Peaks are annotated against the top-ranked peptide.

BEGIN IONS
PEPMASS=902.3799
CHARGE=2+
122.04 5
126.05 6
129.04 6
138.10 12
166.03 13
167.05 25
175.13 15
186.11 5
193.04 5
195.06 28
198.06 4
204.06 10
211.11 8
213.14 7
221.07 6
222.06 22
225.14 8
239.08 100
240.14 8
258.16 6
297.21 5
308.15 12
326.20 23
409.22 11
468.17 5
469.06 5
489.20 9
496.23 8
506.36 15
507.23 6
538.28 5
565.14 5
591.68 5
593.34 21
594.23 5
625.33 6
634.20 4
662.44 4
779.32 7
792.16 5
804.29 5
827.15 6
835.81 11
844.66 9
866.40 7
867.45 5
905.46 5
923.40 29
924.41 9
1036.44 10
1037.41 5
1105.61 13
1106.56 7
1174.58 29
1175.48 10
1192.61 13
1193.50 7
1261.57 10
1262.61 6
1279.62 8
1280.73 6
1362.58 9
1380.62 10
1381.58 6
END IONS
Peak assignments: 175.13: y1 +R; 506.36: y4 +PFS; 593.34: y5 +S; 779.32: y7 +GE; 866.40: y8 +S; 923.40: y9 +G; 1036.44: y10 +I; 239.08: b2 +TH; 326.20: b3 +S; 489.20: y4-NH3; 905.46: y9-H2O; 1105.61: y11-H3PO4; 1192.61: y12-H3PO4; 1279.62: y13-H3PO4; 1380.62: y14-H3PO4; 221.07: b2-H2O; 222.06: b2-NH3; 308.15: b3-H2O; 496.23: b5-H2O; 211.11: a2; 409.22: y3 or b4-H2O; 507.23: y4 isotope; 594.23: y5 isotope; 867.45: y8 isotope; 924.41: y9 isotope; 1037.41: y10 isotope; 1106.56: y11-H3PO4 isotope; 1280.73: y13-H3PO4 isotope; 1381.58: y14-H3PO4 isotope
Best candidate: THSTSSS(+79.97)IGSGESPFSR (40%); THSTS(+79.97)SSIGSGESPFSR (30%); THSTSS(+79.97)SIGSGESPFSR (20%); THST(+79.97)SSSIGSGESPFSR (5%)
Same sequence; the site is what is uncertain.
From protein: Protein NDRG3 (Ndrg3, Q9QYF9); Organism: Mus musculus; Neutral mass: 1802.745 Da

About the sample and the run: The biological source of the sample is Mus musculus. Run on Orbitrap Fusion Lumos. Fragment masses are of low resolution, good to about 0.5 m/z.